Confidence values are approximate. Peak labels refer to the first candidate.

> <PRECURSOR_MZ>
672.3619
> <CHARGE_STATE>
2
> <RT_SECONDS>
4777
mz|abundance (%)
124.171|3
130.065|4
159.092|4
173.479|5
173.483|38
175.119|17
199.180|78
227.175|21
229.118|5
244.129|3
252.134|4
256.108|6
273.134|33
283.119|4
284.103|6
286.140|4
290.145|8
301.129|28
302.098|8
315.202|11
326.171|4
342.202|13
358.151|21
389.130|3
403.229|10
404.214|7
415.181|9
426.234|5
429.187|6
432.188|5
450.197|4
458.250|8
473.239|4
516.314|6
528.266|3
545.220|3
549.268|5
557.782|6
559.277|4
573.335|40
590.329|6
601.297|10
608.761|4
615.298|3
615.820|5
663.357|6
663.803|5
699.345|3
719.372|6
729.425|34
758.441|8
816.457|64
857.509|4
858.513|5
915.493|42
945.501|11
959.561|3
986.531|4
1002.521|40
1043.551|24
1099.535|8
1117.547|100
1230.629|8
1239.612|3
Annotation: {"175.119": "y1", "290.145": "y2", "403.229": "y3", "516.314": "y4", "573.335": "y5", "729.425": "y7", "816.457": "y8", "945.501": "y9", "1002.521": "y10", "1117.547": "y11", "559.277": "y11^2", "1230.629": "y12", "615.820": "y12^2", "227.175": "b2", "342.202": "b3", "528.266": "b5", "615.298": "b6", "1099.535": "y11-H2O", "199.180": "a2", "663.357": "precursor-H2O^2", "229.118": "internal LN[Deamidated]", "244.129": "internal SGV", "286.140": "internal LN[Deamidated]G", "302.098": "internal N[Deamidated]GE", "389.130": "internal N[Deamidated]GES", "415.181": "internal LN[Deamidated]GE"}
Suggested sequence: LLN[Deamidated]GESGVGLIDR - high, 99%
PTMs: deamidation on N3; Calculated mass: 1342.7092 Da; Taxon: Chlamydomonas reinhardtii; Observed mass: 1342.709 Da; Stretches of unproven order: G7-V8

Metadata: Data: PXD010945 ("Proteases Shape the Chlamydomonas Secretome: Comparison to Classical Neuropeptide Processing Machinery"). The sample was sourced from Chlamydomonas reinhardtii. The sample: material: soluble secretome of mating gametes; extract: SDS-PAGE gel slice, tryptic digest. Digestion protease: trypsin. Mass spectrometer: Orbitrap Fusion. Fragmentation method: HCD.